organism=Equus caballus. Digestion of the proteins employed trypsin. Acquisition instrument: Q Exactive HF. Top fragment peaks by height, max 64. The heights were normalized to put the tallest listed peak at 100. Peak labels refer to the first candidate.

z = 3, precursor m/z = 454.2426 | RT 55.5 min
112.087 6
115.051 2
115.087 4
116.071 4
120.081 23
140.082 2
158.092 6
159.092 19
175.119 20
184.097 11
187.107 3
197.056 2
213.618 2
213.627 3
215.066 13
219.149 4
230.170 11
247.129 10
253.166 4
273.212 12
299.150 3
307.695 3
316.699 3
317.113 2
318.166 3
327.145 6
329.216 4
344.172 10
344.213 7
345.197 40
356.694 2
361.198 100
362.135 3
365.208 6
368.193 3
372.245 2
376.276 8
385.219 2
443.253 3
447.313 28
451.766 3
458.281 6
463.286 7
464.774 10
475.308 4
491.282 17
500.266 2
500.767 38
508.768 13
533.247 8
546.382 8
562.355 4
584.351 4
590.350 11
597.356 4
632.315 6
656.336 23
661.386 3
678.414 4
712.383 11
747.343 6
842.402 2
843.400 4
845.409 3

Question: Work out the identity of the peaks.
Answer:
175.119 → y1 +R
361.198 → y2 +W
533.247 → y4 +GD
632.315 → y5 +V
747.343 → y6 +D
508.768 → y8 2+ +LR
345.197 → b1 +(tmt)-D
458.281 → b2 +L
307.695 → b3 2+ +R
365.208 → b4 2+ +D
443.253 → b6 2+ +VG
500.767 → b7 2+ +D
158.092 → y1-NH3
344.172 → y2-NH3
597.356 → b3-NH3
712.383 → b4-NH3
356.694 → b4-NH3 2+
385.219 → LRD internal
112.087 → immonium R-NH3
159.092 → immonium W
230.170 → cleaved tag

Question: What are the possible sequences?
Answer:
* (tmt)-DLRDVGDWR (prob. 99%)

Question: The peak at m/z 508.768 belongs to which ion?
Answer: You are looking at y8 2+ at m/z 508.768, which corresponds to the last 8 residues (LRDVGDWR), charge 2+.